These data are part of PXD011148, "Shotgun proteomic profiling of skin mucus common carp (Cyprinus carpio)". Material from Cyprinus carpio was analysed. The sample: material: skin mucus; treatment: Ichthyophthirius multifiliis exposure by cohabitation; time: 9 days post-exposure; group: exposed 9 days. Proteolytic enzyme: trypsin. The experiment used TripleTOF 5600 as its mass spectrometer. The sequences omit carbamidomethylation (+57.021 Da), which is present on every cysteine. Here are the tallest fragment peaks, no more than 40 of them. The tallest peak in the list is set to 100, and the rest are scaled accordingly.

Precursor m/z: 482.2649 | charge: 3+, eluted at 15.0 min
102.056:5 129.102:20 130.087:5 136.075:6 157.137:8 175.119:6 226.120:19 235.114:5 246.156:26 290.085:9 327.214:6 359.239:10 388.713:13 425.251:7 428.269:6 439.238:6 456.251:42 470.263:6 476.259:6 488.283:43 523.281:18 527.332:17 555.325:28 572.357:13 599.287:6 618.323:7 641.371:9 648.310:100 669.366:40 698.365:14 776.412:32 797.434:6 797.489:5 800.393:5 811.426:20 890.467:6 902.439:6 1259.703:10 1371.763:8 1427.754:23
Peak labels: y1 +R = 175.12; y2 +A = 246.16; y3 +I = 359.24; y4 +E = 488.28; y5 +C = 648.31; y6 +K = 776.41; y6++ = 388.71; y7 +N = 890.47; b3 +RGL = 327.21; b4 +E = 456.25; b5 +V = 555.33; b6 +N = 669.37; b4-NH3 = 439.24; a5 = 527.33; a6 = 641.37; parent-H2O+++ = 476.26; E immonium = 102.06
Best candidate: RGLEVNKCEIAR [90%]
Molecular formula: C59H105N21O19S
Precursor mass error: +7.8 ppm
Cleavages seen: 9 of 11
Observed mass: 1443.773 Da
Stretches of unproven order: R1-L3